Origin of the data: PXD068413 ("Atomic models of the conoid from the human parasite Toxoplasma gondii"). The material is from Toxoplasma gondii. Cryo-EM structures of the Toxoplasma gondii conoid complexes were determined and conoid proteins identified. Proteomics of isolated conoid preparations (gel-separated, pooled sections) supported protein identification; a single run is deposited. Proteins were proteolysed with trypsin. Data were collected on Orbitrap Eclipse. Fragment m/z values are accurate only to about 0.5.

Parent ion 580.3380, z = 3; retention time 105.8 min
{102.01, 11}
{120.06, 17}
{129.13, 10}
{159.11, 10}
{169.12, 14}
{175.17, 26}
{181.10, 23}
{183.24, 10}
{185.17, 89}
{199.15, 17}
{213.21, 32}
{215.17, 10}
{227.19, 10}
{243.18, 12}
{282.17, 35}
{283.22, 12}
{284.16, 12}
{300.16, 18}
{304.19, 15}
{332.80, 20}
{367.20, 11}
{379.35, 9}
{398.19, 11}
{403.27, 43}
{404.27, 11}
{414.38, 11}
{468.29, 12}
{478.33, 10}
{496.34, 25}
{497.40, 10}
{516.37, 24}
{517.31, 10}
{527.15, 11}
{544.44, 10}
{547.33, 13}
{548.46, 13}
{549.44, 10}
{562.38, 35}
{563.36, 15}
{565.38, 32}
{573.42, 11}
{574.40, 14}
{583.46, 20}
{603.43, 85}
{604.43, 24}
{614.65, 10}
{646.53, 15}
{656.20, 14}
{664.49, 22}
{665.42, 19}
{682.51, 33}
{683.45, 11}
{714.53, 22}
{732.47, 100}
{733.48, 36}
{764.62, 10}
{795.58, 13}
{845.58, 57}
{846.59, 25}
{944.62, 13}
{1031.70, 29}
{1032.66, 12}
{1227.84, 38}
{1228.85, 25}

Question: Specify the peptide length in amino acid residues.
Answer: Length: 16 residues.

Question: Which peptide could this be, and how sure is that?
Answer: LVPTTPVSVLESLVER
Est. probability: 99%

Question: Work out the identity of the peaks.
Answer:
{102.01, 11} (unknown)
{120.06, 17} (unknown)
{129.13, 10} (unknown)
{159.11, 10} (unknown)
{169.12, 14} (unknown)
{175.17, 26} (y1)
{181.10, 23} (unknown)
{183.24, 10} (unknown)
{185.17, 89} (a2)
{199.15, 17} (unknown)
{213.21, 32} (b2)
{215.17, 10} (unknown)
{227.19, 10} (unknown)
{243.18, 12} (unknown)
{282.17, 35} (a3)
{283.22, 12} (unknown)
{284.16, 12} (unknown)
{300.16, 18} (unknown)
{304.19, 15} (y2)
{332.80, 20} (unknown)
{367.20, 11} (unknown)
{379.35, 9} (unknown)
{398.19, 11} (b8²⁺)
{403.27, 43} (y3)
{404.27, 11} (y3 isotope)
{414.38, 11} (unknown)
{468.29, 12} (unknown)
{478.33, 10} (unknown)
{496.34, 25} (unknown)
{497.40, 10} (unknown)
{516.37, 24} (y4)
{517.31, 10} (y4 isotope)
{527.15, 11} (unknown)
{544.44, 10} (unknown)
{547.33, 13} (unknown)
{548.46, 13} (unknown)
{549.44, 10} (unknown)
{562.38, 35} (unknown)
{563.36, 15} (unknown)
{565.38, 32} (y10²⁺)
{573.42, 11} (unknown)
{574.40, 14} (precursor-H2O³⁺)
{583.46, 20} (unknown)
{603.43, 85} (y5)
{604.43, 24} (y5 isotope)
{614.65, 10} (y11²⁺)
{646.53, 15} (unknown)
{656.20, 14} (unknown)
{664.49, 22} (unknown)
{665.42, 19} (unknown)
{682.51, 33} (unknown)
{683.45, 11} (unknown)
{714.53, 22} (unknown)
{732.47, 100} (y6)
{733.48, 36} (y6 isotope)
{764.62, 10} (unknown)
{795.58, 13} (b8)
{845.58, 57} (y7)
{846.59, 25} (y7 isotope)
{944.62, 13} (y8)
{1031.70, 29} (y9)
{1032.66, 12} (y9 isotope)
{1227.84, 38} (y11)
{1228.85, 25} (y11 isotope)

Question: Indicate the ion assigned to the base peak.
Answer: The m/z 732.47 peak is y6, meaning the last 6 residues (ESLVER), charge 1+.

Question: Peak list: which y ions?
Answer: y1, y2, y3, y4, y5, y6, y7, y8, y9, y10 and y11.

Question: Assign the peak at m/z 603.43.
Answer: mz=603.43; ion=y5; description=the last 5 residues (SLVER), charge 1+